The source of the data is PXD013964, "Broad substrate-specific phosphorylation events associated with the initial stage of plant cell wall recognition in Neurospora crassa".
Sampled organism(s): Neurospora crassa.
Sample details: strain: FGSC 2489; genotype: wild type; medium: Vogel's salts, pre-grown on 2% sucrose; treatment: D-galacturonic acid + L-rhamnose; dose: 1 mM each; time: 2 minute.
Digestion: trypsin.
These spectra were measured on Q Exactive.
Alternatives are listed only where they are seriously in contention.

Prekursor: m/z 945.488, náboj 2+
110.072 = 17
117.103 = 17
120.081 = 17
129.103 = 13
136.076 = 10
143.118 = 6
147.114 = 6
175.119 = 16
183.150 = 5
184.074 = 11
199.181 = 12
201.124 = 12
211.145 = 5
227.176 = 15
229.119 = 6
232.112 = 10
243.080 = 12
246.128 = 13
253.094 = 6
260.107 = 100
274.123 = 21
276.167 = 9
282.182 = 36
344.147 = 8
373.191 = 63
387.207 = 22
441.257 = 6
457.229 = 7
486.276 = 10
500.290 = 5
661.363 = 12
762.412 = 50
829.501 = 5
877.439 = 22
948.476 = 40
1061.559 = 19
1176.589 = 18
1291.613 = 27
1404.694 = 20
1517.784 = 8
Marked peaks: y1 at 175.12, y2 at 276.17, y6 at 661.36, y7 at 762.41, y8 at 877.44, y9 at 948.48, y10 at 1061.56, y11 at 1176.59, y12 at 1291.61, y13 at 1404.69, y14 at 1517.78, b2 at 260.11, b3 at 373.19, b4 at 486.28, a2 at 232.11, IL-CO internal at 199.18, LD-CO internal at 201.12, IL internal at 227.18, LD internal at 229.12, C[Carbamidomethyl]I-CO internal at 246.13, C[Carbamidomethyl]I internal at 274.12, LDD internal at 344.15, C[Carbamidomethyl]IL internal at 387.21, LLDD internal at 457.23, C[Carbamidomethyl]ILL internal at 500.29
Matches:
1) VC[Carbamidomethyl]ILLDDIADTGNTITR	99%
PTMs: carbamidomethylation on C2
Molecular formula: C79H136N22O29S
Monoisotopic mass: 1888.9564 Da
Bonds covered: 12 of 16
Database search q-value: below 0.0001
Source protein: ribose-phosphate diphosphokinase (NCU01786, Q1K4Q8)
Protein's organism: Neurospora crassa
Precursor neutral mass: 1888.961 Da
Residues whose order the peaks leave open: V1-C2, G12-I15